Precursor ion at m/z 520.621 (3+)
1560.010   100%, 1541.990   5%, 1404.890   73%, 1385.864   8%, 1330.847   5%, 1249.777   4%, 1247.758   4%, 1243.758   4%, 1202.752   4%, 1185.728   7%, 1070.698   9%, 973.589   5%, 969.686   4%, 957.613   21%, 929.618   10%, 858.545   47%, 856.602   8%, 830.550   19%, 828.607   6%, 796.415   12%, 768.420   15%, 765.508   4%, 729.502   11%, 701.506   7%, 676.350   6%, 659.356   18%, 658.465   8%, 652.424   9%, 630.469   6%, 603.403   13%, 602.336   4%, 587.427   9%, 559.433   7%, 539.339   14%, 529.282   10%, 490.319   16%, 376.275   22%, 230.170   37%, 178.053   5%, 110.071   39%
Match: [TMT6plex]-SPDFHEEIK[TMT6plex] [probable]
PTMs: a TMT 6/10/11-plex tag on the N-terminus and a TMT 6/10/11-plex tag on K9
Chemical formula: C65[13C]8H112N14[15N]2O21
Explained intensity: 19%
Cleavages seen: 3 of 8
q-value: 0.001
Source protein: Dedicator of cytokinesis protein 7 (DOCK7, Q96N67)
Protein positions: 625-633
Precursor neutral mass: 1558.841 Da
Order taken from the database: S1-D3, H5-I8
Assigned peaks:
ion	m/z
y1	376.275
b3	529.282
b4	676.350
imm. H	110.071
whole tag	230.170

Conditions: Sample source (organism): Homo sapiens. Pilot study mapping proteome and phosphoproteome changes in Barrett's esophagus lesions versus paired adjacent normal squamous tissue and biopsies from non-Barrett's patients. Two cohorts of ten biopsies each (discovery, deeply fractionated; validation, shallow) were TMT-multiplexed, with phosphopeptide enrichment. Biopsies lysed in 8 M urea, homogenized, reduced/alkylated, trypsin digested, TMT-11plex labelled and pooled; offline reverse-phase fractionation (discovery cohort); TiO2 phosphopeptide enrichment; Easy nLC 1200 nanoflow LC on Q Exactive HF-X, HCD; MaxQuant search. Sample conditions: material: esophageal biopsy; multiplexed: Barrett's esophagus, paired adjacent normal and non-Barrett's control biopsies. Protease: trypsin. Mass spectrometer used: Q Exactive HF-X. Processing: isotope clusters collapsed and converted to charge 1; other peaks left as measured.